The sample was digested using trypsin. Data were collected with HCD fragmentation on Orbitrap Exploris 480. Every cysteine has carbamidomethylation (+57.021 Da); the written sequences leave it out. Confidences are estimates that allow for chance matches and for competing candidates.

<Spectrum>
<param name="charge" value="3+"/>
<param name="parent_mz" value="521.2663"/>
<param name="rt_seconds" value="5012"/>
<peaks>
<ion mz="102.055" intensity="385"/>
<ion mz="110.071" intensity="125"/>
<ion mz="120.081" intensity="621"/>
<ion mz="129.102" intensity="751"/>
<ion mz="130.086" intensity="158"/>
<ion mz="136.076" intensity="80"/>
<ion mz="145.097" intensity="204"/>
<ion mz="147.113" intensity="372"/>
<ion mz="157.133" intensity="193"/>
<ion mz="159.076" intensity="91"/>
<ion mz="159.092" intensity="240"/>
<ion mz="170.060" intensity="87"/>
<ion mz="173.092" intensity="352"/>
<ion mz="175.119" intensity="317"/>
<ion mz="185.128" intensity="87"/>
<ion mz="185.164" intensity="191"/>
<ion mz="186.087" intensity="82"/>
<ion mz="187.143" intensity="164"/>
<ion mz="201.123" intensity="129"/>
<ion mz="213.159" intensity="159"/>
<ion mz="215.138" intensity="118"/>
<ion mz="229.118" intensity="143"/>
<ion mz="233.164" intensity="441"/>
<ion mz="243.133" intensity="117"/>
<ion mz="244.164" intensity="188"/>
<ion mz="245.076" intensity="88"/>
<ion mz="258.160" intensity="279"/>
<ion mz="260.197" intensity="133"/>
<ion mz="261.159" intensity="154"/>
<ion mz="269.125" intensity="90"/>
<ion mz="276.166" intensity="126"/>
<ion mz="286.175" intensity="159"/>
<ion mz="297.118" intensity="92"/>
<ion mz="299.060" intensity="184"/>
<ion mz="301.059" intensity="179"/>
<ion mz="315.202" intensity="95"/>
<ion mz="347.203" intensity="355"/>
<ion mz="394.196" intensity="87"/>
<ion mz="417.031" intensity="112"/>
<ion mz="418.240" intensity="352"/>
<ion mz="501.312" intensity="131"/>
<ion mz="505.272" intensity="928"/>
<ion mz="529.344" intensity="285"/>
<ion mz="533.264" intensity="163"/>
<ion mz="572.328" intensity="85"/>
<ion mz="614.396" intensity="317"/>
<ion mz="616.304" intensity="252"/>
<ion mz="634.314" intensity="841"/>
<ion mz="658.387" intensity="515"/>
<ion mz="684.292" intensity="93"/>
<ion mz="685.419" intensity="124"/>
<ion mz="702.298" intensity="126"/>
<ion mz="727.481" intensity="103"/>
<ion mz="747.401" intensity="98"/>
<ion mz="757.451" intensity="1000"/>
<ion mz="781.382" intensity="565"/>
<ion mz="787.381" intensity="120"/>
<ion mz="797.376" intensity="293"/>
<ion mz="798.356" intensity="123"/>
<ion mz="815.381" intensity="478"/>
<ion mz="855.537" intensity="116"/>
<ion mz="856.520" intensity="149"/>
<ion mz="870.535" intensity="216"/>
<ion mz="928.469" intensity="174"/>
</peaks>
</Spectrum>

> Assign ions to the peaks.
y1+ +R 175.12 | y2+ +T 276.17 | y3+ +A 347.20 | y4+ +A 418.24 | y5+ +S 505.27 | y6+ +E 634.31 | y7+ +L 747.40 | b6+ 702.30 | b7+ +L 815.38 | b8+ +L 928.47 | y6-H2O+ 616.30 | b6-H2O+ 684.29 | b7-H2O+ 797.38 | a7+ 787.38 | immonium E 102.06 | immonium H 110.07 | immonium F 120.08 | immonium W 159.09

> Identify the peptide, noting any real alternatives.
GWFHSSLLESAATR, confident
Likely also present: TAIVEGLALR/2 at m/z 521.82, with b2+ 173.09 | b3+ 286.18 | y5+ 529.34 | y6+ 658.39 | y7+ 757.45 | y8+ 870.54